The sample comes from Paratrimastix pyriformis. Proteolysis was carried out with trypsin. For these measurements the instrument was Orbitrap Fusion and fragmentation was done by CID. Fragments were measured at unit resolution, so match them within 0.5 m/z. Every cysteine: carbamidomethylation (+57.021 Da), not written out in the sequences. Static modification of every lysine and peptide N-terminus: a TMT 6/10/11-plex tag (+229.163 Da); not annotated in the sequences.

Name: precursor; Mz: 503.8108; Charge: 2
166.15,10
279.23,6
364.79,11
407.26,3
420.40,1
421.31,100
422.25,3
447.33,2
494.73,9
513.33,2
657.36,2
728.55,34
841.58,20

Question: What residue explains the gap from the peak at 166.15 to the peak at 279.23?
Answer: Gap of 113.08 observed, consistent with residue mass 113.08 for leucine or isoleucine (L/I).

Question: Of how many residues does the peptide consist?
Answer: 8 residues.

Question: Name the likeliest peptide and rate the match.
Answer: GLISGAIF (confidence 0.99)

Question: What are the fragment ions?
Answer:
728.55,b6
841.58,b7
166.15,y1
494.73,p-H2O++
279.23,y2
407.26,y4
513.33,b3
657.36,b5